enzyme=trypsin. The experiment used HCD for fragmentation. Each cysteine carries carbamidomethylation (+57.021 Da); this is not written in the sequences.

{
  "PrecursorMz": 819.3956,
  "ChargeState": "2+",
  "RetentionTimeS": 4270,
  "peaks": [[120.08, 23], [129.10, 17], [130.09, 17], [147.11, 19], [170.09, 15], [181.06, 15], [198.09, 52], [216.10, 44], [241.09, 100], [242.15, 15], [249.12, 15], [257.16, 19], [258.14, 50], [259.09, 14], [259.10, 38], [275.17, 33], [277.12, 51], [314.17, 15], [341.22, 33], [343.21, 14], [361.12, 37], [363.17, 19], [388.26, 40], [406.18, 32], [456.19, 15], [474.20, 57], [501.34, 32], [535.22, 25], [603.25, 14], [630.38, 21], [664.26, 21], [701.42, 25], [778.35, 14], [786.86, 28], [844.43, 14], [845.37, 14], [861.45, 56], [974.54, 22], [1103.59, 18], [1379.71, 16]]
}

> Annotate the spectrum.
147.11 y1 +K; 275.17 y2 +Q; 388.26 y3 +L; 501.34 y4 +L; 630.38 y5 +E; 701.42 y6 +A; 861.45 y7 +C; 974.54 y8 +L; 1103.59 y9 +E; 259.10 b2 +[+43.0058]-SQ; 406.18 b3 +F; 535.22 b4 +E; 664.26 b5 +E; 129.10 y1-H2O; 130.09 y1-NH3; 257.16 y2-H2O; 258.14 y2-NH3; 241.09 b2-H2O; 242.15 int(LQ); 249.12 int(FE-CO); 259.09 int(EE); 277.12 int(FE); 314.17 int(AEL); 361.12 int(CAE); 474.20 int(ELCA); 120.08 immonium F

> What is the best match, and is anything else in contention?
[+43.0058]-SQFEELCAELLQK [near certain, 99%]

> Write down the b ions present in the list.
b2, b3, b4 and b5.

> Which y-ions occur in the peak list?
y1, y2, y3, y4, y5, y6, y7, y8 and y9.